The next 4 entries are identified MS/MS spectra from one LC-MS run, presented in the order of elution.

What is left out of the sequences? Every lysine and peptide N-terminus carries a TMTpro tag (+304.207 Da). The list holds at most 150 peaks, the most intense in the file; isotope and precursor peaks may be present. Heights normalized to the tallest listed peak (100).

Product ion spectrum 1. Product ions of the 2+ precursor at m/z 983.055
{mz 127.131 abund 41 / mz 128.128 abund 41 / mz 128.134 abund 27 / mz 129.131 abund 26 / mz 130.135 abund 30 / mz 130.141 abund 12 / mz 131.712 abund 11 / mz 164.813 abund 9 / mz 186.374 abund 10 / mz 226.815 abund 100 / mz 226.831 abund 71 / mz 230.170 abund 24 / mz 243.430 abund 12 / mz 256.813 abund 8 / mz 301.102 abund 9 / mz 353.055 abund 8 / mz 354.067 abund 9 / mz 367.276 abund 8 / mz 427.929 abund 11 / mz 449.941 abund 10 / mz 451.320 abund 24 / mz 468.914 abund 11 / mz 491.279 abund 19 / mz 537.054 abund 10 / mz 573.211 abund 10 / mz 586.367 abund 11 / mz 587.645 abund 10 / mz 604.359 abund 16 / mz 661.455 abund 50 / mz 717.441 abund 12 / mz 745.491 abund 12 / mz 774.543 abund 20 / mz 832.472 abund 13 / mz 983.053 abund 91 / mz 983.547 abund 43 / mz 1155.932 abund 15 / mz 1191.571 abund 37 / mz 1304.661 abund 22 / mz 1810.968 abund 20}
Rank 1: GEIIDEDDLPIK (prob. 99%)
Theoretical neutral mass: 1964.0963 Da
Backbone bonds with an ion: 7 of 11
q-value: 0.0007
Ions assigned: 451.320 is y1 +K | 661.455 is y3 +PI | 774.543 is y4 +L | 491.279 is b2 +GE | 604.359 is b3 +I | 717.441 is b4 +I | 832.472 is b5 +D | 1191.571 is b8 +EDD | 1304.661 is b9 +L | 983.053 is parent^2+ | 127.131 is reporter ion | 128.128 is reporter ion | 128.134 is reporter ion | 129.131 is reporter ion | 130.135 is reporter ion | 130.141 is reporter ion | 983.547 is parent^2+ isotope

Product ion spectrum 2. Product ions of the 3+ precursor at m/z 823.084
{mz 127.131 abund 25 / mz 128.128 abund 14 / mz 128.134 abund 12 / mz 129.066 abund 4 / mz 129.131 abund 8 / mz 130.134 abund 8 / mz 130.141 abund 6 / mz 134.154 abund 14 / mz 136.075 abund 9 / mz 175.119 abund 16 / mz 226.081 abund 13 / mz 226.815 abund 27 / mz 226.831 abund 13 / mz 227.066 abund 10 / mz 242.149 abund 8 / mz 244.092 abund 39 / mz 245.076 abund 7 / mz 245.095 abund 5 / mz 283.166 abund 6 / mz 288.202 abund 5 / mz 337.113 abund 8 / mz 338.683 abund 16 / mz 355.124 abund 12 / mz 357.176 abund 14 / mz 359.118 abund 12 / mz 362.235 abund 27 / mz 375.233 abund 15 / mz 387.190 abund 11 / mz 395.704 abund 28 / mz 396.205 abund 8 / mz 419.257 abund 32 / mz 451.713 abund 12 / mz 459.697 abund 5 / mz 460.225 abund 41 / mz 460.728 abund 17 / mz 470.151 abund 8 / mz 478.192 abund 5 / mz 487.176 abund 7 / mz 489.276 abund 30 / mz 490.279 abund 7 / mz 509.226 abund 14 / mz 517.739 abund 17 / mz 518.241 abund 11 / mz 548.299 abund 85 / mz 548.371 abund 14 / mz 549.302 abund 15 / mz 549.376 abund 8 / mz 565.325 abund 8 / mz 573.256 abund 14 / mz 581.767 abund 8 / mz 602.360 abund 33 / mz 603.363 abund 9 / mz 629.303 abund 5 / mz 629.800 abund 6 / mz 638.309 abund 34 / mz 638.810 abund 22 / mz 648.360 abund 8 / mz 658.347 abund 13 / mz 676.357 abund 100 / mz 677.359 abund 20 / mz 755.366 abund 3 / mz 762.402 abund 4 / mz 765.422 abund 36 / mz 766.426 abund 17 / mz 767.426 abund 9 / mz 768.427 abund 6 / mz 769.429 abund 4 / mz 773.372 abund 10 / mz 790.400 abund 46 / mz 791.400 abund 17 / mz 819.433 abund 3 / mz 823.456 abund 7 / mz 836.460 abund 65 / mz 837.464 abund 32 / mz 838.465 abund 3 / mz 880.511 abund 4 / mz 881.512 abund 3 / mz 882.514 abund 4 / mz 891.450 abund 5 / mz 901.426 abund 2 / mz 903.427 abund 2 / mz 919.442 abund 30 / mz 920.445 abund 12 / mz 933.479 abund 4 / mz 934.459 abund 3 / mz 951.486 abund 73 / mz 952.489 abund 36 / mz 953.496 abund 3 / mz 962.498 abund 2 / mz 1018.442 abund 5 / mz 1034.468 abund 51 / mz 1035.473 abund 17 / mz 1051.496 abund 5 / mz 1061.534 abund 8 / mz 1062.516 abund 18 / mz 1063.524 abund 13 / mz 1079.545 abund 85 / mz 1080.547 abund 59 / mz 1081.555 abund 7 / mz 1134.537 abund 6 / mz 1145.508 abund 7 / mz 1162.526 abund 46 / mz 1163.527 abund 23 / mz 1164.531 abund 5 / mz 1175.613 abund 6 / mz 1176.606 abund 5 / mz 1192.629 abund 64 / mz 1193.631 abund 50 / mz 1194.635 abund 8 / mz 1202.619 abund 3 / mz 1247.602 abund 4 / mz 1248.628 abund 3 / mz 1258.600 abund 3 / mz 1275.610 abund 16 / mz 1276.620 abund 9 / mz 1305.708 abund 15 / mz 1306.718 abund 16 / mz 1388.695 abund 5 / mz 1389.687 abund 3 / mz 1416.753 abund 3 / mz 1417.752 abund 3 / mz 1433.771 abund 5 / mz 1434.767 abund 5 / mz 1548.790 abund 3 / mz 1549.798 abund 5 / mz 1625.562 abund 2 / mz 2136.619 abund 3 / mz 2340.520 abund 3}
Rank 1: GGEQNEDQLLQDAYLNSLR (prob. 99%)
Theoretical neutral mass: 2466.2311 Da
Backbone bonds with an ion: 18 of 18
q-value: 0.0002
Ions assigned: 175.119 is y1 +R | 288.202 is y2 +L | 375.233 is y3 +S | 489.276 is y4 +N | 602.360 is y5 +L | 765.422 is y6 +Y | 836.460 is y7 +A | 951.486 is y8 +D | 1079.545 is y9 +Q | 1192.629 is y10 +L | 1305.708 is y11 +L | 1433.771 is y12 +Q | 1548.790 is y13 +D | 362.235 is b1 +G | 419.257 is b2 +G | 548.299 is b3 +E | 676.357 is b4 +Q | 790.400 is b5 +N | 919.442 is b6 +E | 1034.468 is b7 +D | 1162.526 is b8 +Q | 1275.610 is b9 +L | 1388.695 is b10 +L | 819.433 is y7-NH3 | 933.479 is y8-H2O | 934.459 is y8-NH3 | 1061.534 is y9-H2O | 1062.516 is y9-NH3 | 1416.753 is y12-NH3 | 658.347 is b4-H2O | 773.372 is b5-NH3 | 901.426 is b6-H2O | 1145.508 is b8-NH3 | 648.360 is a4 | 762.402 is a5 | 891.450 is a6 | 1134.537 is a8 | 226.081 is int. NE-H2O | 227.066 is int. ED-H2O | 242.149 is int. QL | 244.092 is int. NE | 245.076 is int. ED | 357.176 is int. DQL | 359.118 is int. NED | 478.192 is int. QDAY | 487.176 is int. QNED | 136.075 is immonium Y | 127.131 is reporter ion | 128.128 is reporter ion | 128.134 is reporter ion | 129.131 is reporter ion | 130.134 is reporter ion | 130.141 is reporter ion | 134.154 is reporter ion | 245.095 is int. NE isotope | 490.279 is y4 isotope | 549.302 is b3 isotope | 603.363 is y5 isotope | 677.359 is b4 isotope | 766.426 is y6 isotope | 767.426 is y6 2nd isotope | 768.427 is y6 3rd isotope | 791.400 is b5 isotope | 837.464 is y7 isotope | 838.465 is y7 2nd isotope | 920.445 is b6 isotope | 952.489 is y8 isotope | 953.496 is y8 2nd isotope | 1035.473 is b7 isotope | 1063.524 is y9-NH3 isotope | 1080.547 is y9 isotope | 1081.555 is y9 2nd isotope | 1163.527 is b8 isotope | 1164.531 is b8 2nd isotope | 1193.631 is y10 isotope | 1194.635 is y10 2nd isotope | 1276.620 is b9 isotope | 1306.718 is y11 isotope | 1389.687 is b10 isotope | 1417.752 is y12-NH3 isotope | 1434.767 is y12 isotope | 1549.798 is y13 isotope

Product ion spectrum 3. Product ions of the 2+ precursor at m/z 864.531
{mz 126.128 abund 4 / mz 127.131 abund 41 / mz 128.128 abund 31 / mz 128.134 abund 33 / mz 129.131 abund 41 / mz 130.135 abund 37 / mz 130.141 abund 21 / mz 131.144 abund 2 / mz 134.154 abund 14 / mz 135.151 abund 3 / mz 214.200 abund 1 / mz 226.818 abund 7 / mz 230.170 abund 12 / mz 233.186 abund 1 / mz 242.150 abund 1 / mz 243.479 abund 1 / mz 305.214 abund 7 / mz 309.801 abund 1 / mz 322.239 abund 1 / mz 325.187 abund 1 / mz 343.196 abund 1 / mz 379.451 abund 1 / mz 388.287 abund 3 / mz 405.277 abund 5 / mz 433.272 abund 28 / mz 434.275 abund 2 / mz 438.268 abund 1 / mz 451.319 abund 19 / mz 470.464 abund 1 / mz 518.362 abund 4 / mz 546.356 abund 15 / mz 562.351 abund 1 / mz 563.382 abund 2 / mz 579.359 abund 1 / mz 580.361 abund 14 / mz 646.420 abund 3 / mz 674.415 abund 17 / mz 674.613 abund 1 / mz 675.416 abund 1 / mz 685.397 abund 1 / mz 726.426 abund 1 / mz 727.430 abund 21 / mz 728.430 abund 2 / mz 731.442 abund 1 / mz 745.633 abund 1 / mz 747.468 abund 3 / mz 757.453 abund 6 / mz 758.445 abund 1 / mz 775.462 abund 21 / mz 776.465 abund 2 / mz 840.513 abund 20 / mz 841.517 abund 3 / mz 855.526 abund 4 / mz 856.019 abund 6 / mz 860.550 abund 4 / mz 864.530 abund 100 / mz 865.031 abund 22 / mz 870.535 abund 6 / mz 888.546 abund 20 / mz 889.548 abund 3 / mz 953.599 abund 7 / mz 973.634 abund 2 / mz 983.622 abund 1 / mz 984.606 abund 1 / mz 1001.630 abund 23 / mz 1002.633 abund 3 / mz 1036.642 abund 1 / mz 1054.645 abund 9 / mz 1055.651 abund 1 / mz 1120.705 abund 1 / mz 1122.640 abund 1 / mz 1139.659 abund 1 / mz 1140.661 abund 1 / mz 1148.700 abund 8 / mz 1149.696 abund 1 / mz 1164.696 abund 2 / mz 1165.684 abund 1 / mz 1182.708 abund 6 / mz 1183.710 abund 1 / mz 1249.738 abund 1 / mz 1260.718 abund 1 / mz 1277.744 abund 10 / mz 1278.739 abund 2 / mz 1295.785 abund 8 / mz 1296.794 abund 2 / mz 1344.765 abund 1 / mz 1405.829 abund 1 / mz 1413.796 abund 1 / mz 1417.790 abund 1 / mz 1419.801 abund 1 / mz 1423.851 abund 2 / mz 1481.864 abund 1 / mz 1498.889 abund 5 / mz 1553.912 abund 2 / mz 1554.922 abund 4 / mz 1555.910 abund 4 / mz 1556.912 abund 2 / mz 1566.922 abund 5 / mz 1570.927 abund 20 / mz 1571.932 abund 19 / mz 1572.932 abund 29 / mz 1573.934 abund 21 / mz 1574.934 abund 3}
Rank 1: QLQTILFEK (prob. 99%)
Theoretical neutral mass: 1727.0479 Da
Backbone bonds with an ion: 8 of 8
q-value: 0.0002
Ions assigned: 451.319 is y1 +K | 580.361 is y2 +E | 727.430 is y3 +F | 840.513 is y4 +L | 953.599 is y5 +I | 1054.645 is y6 +T | 1182.708 is y7 +Q | 1295.785 is y8 +L | 433.272 is b1 +Q | 546.356 is b2 +L | 674.415 is b3 +Q | 775.462 is b4 +T | 888.546 is b5 +I | 1001.630 is b6 +L | 1148.700 is b7 +F | 1277.744 is b8 +E | 562.351 is y2-H2O | 1036.642 is y6-H2O | 1164.696 is y7-H2O | 1165.684 is y7-NH3 | 757.453 is b4-H2O | 870.535 is b5-H2O | 983.622 is b6-H2O | 984.606 is b6-NH3 | 1260.718 is b8-NH3 | 405.277 is a1 | 518.362 is a2 | 646.420 is a3 | 747.468 is a4 | 860.550 is a5 | 973.634 is a6 | 1120.705 is a7 | 1249.738 is a8 | 855.526 is parent-H2O^2+ | 856.019 is parent-NH3^2+ | 864.530 is parent^2+ | 242.150 is int. LQ | 325.187 is int. LQT-H2O | 343.196 is int. LQT | 305.214 is cleaved tag | 126.128 is reporter ion | 127.131 is reporter ion | 128.128 is reporter ion | 128.134 is reporter ion | 129.131 is reporter ion | 130.135 is reporter ion | 130.141 is reporter ion | 131.144 is reporter ion | 134.154 is reporter ion | 135.151 is reporter ion | 434.275 is b1 isotope | 675.416 is b3 isotope | 728.430 is y3 isotope | 776.465 is b4 isotope | 841.517 is y4 isotope | 865.031 is parent^2+ isotope | 889.548 is b5 isotope | 1002.633 is b6 isotope | 1055.651 is y6 isotope | 1149.696 is b7 isotope | 1183.710 is y7 isotope | 1278.739 is b8 isotope | 1296.794 is y8 isotope

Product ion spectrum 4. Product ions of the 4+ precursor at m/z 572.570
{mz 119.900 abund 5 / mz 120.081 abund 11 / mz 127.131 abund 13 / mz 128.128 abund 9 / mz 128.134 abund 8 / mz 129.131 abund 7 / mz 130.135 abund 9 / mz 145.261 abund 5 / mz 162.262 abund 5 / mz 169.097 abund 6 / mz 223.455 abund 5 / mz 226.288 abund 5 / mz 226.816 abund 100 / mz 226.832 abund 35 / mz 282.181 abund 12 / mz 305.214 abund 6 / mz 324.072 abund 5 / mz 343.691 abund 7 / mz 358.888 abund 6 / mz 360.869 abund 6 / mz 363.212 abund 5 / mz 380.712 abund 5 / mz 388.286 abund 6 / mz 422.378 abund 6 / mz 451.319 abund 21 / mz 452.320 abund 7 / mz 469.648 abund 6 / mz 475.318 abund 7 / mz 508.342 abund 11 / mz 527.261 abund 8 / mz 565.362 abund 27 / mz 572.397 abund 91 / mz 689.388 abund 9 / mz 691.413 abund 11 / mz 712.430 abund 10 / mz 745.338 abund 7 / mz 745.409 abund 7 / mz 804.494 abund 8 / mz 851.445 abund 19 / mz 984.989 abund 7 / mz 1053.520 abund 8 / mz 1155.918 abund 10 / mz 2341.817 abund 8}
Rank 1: ATGTSEMAPALVAAFGGK (prob. 90%)
Theoretical neutral mass: 2286.2539 Da
Backbone bonds with an ion: 6 of 17
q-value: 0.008
Ions assigned: 451.319 is y1 +K | 508.342 is y2 +G | 565.362 is y3 +G | 712.430 is y4 +F | 851.445 is b6 | 1053.520 is b8 +MA | 282.181 is int. PAL | 120.081 is immonium F | 305.214 is cleaved tag | 127.131 is reporter ion | 128.128 is reporter ion | 128.134 is reporter ion | 129.131 is reporter ion | 130.135 is reporter ion | 452.320 is y1 isotope

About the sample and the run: The proteins were cleaved with trypsin. Source instrument: Orbitrap Fusion Lumos.